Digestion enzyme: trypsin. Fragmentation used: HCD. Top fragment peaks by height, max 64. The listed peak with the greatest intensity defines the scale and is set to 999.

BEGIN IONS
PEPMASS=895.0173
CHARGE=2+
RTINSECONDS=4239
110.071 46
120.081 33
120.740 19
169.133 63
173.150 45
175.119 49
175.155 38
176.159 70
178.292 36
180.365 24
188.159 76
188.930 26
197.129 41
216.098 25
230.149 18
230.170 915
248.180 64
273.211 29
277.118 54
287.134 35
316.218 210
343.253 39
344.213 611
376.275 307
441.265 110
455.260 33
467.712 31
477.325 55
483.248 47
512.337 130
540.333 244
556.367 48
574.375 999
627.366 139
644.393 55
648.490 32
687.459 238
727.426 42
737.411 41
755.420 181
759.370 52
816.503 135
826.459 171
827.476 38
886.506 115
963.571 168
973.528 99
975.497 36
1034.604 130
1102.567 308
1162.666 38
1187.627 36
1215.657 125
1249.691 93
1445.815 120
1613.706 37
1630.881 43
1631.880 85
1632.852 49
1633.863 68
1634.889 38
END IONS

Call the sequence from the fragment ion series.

The uncharged mass of the precursor at m/z 895.0173 (2+) is 1788.020 Da.

Stepping through the y ions from the C-terminus, beginning from water plus a proton (19.018):
y1 376.275: +357.257 = K(+229.16)
y2 477.325: +101.050 = T
y3 574.375: +97.050 = P
y4 687.459: +113.084 = L/I
y5 816.503: +129.044 = E
y6 963.571: +147.068 = F
y7 1034.604: +71.033 = A
y8 1162.666: +128.062 = Q
y9 1249.691: +87.025 = S
y11 1445.815: +196.124 = tentatively P + V, order unknown
From the last y ion to the whole peptide (MH+): 343.21 = N with the terminal +229.16

b series read N-terminus first; origin at a proton (1.007):
b1 344.213: +343.206 = N with the terminal +229.16
b2 441.265: +97.052 = P
b3 540.333: +99.068 = V
b4 627.366: +87.033 = S
b5 755.420: +128.054 = Q
b6 826.459: +71.039 = A
b7 973.528: +147.069 = F
b8 1102.567: +129.039 = E
b9 1215.657: +113.090 = L/I
Last b ion to whole peptide (MH+, less water): 555.36 = a stretch of undetermined residues

The sequence assigned to this spectrum is (+229.16)-NPVSQAFELPTK(+229.16), and its computed mass is 1788.019 Da. The steps do not tell L from I, so the letters chosen there are not shown by the ladders.

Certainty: very strong, 99%
Assignments: 376.28 -> y1 +K(+229.16), 477.33 -> y2 +T, 574.38 -> y3 +P, 687.46 -> y4 +L, 816.50 -> y5 +E, 963.57 -> y6 +F, 1034.60 -> y7 +A, 1162.67 -> y8 +Q, 1249.69 -> y9 +S, 1445.82 -> y11 +PV, 344.21 -> b1 +(+229.16)-N, 441.27 -> b2 +P, 540.33 -> b3 +V, 627.37 -> b4 +S, 755.42 -> b5 +Q, 826.46 -> b6 +A, 973.53 -> b7 +F, 1102.57 -> b8 +E, 1215.66 -> b9 +L, 556.37 -> y3-H2O, 737.41 -> b5-H2O, 316.22 -> a1, 512.34 -> a3, 727.43 -> a5, 886.51 -> precursor-NH3++, 169.13 -> internal PV-CO, 197.13 -> internal PV, 216.10 -> internal SQ, 277.12 -> internal FE, 287.13 -> internal SQA, 120.08 -> imm(F), 230.17 -> intact tag